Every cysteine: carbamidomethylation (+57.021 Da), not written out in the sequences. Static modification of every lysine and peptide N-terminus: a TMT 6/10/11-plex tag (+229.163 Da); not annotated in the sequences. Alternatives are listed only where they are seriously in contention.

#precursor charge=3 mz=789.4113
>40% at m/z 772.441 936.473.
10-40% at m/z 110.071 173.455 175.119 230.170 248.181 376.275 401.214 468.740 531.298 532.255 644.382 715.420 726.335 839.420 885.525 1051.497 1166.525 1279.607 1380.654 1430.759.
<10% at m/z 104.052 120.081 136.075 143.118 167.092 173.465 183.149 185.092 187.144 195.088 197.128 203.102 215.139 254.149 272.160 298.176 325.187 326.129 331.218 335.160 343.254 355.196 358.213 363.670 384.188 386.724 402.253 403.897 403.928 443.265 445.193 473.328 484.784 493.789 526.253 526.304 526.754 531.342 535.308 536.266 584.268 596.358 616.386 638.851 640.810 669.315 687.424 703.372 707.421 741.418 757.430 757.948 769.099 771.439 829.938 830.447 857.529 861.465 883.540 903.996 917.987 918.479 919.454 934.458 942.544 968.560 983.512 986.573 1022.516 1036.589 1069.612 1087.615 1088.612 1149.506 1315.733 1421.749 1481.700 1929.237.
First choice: TAELAGITTLDDPLGHMPER
Chance of being right: 99%
Competing matches: none found
Formula: C99[13C]4H169N26[15N]O34S
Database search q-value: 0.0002
Protein: Myeloid differentiation primary response protein MyD88 (MYD88, Q99836)
Protein positions: 141-160
Organism: Homo sapiens
Neutral mass: 2365.212 Da
Order not fixed by the main ion series: P18-E19
What each peak is: 175.119 = y1, 401.214 = y3, 532.255 = y4, 669.315 = y5, 335.160 = y5^2, 726.335 = y6, 363.670 = y6^2, 839.420 = y7, 936.473 = y8, 468.740 = y8^2, 1051.497 = y9, 526.253 = y9^2, 1166.525 = y10, 1279.607 = y11, 1380.654 = y12, 1481.700 = y13, 331.218 = b1, 402.253 = b2, 531.298 = b3, 644.382 = b4, 715.420 = b5, 772.441 = b6, 885.525 = b7, 986.573 = b8, 1087.615 = b9, 1315.733 = b11, 1430.759 = b12, 917.987 = b16^2, 983.512 = b17^2, 384.188 = y3-NH3, 919.454 = y8-NH3, 1149.506 = y10-NH3, 968.560 = b8-H2O, 1069.612 = b9-H2O, 616.386 = a4, 687.424 = a5, 857.529 = a7, 167.092 = int(GH-CO), 185.092 = int(TT-H2O), 187.144 = int(IT-CO), 195.088 = int(GH), 197.128 = int(IT-H2O), 203.102 = int(TT), 215.139 = int(IT), 254.149 = int(GIT-H2O), 272.160 = int(GIT), 326.129 = int(GHM), 445.193 = int(TLDD), 536.266 = int(PLGHM), 104.052 = immonium M, 110.071 = immonium H, 230.170 = tag ion, 526.754 = y9^2 13C, 1088.612 = b9 13C

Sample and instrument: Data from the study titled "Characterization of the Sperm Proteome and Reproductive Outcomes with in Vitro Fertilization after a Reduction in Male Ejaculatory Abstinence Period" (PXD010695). Sample from Homo sapiens. Sample details: material: sperm from semen; clinical group: normal. Proteolytic enzyme: trypsin. Mass spectrometer Orbitrap Fusion, fragmentation HCD.